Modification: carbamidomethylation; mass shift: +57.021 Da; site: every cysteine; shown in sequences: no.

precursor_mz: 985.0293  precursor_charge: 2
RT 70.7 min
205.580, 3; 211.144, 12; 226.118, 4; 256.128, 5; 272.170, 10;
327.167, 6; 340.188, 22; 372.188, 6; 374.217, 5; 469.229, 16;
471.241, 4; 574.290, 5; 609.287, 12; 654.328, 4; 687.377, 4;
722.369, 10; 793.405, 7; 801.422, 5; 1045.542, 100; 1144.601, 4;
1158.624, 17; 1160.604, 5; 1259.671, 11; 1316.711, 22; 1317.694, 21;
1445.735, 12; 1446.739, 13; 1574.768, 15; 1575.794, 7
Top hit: IAPLEEGTLPFNLAEAQR
Conf.: 0.99
Theoretical neutral mass: 1968.0316 Da | Precursor mass error: +6.3 ppm | Intensity explained: 72% | Bonds covered: 10 of 17 | Protein: Electrogenic aspartate/glutamate antiporter SLC25A13, mitochondrial (SLC25A13, Q9UJS0) | Neutral mass: 1968.044 Da | Residues whose order the peaks leave open: I1-L4, P10-F11, A14-E15, A16-R18
What each peak is:
int(PL): 211.144
int(PLE): 340.188
y3: 374.217
int(PLEE): 469.229
y5: 574.290
y6: 687.377
b8-H2O: 793.405
y7: 801.422
y9: 1045.542
y10: 1158.624
y11: 1259.671
y12: 1316.711
y13: 1445.735
y13 iso1: 1446.739
y14: 1574.768

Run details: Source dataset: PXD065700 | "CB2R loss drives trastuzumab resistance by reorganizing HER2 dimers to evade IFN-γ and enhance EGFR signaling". This one is from Homo sapiens. Cell lysis in GST buffer, co-immunoprecipitation (G-Sepharose or anti-HA beads), SDS-PAGE, in-gel trypsin digestion; nano Easy-nLC 1000 C18, 102-min gradient, Q Exactive DDA top 15; Mascot/Proteome Discoverer search. Experimental condition: strain: HEK293T; material: cells; genotype: wild type. Proteolytic enzyme: trypsin. Acquired on Q Exactive with HCD.